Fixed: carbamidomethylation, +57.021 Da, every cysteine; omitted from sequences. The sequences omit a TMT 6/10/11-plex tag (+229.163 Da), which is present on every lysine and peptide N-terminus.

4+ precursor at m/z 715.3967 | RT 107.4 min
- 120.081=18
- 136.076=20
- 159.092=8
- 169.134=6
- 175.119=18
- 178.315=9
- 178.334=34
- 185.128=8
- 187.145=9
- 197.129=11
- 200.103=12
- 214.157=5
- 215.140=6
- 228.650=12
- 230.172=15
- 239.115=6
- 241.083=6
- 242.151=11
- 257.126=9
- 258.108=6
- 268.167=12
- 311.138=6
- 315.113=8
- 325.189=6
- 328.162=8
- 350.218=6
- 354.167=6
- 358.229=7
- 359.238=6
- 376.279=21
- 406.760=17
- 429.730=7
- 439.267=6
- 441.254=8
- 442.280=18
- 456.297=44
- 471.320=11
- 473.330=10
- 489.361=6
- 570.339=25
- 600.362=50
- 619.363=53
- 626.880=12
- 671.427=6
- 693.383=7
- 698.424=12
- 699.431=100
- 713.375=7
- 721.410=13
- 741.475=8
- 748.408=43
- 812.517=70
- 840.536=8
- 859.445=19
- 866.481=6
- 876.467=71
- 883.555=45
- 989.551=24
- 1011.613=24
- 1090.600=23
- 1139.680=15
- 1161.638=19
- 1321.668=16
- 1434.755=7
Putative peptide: QLEVLAQQIATLCATLQEYPAIR
Probability correct: 0.99
Modified residues: only the fixed ones; Error: +0.1 ppm; Bond coverage: 18 of 22; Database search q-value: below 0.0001; From protein: Syntaxin-binding protein 2 (STXBP2, Q15833); Residues: 168-190; Taxon: Homo sapiens; Stretches of unproven order: I9-T11, P20-I22
Ion assignments:
- 120.081=18 [unassigned]
- 136.076=20 [immonium Y]
- 159.092=8 [unassigned]
- 169.134=6 [unassigned]
- 175.119=18 [y1]
- 178.315=9 [unassigned]
- 178.334=34 [unassigned]
- 185.128=8 [unassigned]
- 187.145=9 [TL-CO internal]
- 197.129=11 [TL-H2O internal]
- 200.103=12 [AQ internal]
- 214.157=5 [QI-CO internal]
- 215.140=6 [TL internal]
- 228.650=12 [y4++]
- 230.172=15 [whole tag]
- 239.115=6 [unassigned]
- 241.083=6 [unassigned]
- 242.151=11 [QI internal]
- 257.126=9 [QQ internal]
- 258.108=6 [unassigned]
- 268.167=12 [unassigned]
- 311.138=6 [unassigned]
- 315.113=8 [unassigned]
- 325.189=6 [unassigned]
- 328.162=8 [unassigned]
- 350.218=6 [unassigned]
- 354.167=6 [unassigned]
- 358.229=7 [b1]
- 359.238=6 [unassigned]
- 376.279=21 [unassigned]
- 406.760=17 [unassigned]
- 429.730=7 [y7-H2O++]
- 439.267=6 [y4-NH3]
- 441.254=8 [LAQQ internal]
- 442.280=18 [unassigned]
- 456.297=44 [y4]
- 471.320=11 [b2]
- 473.330=10 [unassigned]
- 489.361=6 [unassigned]
- 570.339=25 [unassigned]
- 600.362=50 [b3]
- 619.363=53 [y5]
- 626.880=12 [unassigned]
- 671.427=6 [unassigned]
- 693.383=7 [unassigned]
- 698.424=12 [unassigned]
- 699.431=100 [b4]
- 713.375=7 [unassigned]
- 721.410=13 [unassigned]
- 741.475=8 [unassigned]
- 748.408=43 [y6]
- 812.517=70 [b5]
- 840.536=8 [unassigned]
- 859.445=19 [y7-NH3]
- 866.481=6 [unassigned]
- 876.467=71 [y7]
- 883.555=45 [b6]
- 989.551=24 [y8]
- 1011.613=24 [b7]
- 1090.600=23 [y9]
- 1139.680=15 [b8]
- 1161.638=19 [y10]
- 1321.668=16 [y11]
- 1434.755=7 [y12]

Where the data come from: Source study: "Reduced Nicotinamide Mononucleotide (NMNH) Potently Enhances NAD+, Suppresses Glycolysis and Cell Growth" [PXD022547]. Sample origin: Homo sapiens. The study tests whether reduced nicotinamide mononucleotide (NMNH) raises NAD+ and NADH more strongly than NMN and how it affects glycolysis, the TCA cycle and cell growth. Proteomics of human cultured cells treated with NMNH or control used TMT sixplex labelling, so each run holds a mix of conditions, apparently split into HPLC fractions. Sample details: material: cultured cells. Proteins were cut into peptides with trypsin. MS2 spectra: HCD, acquired on Orbitrap Fusion Lumos.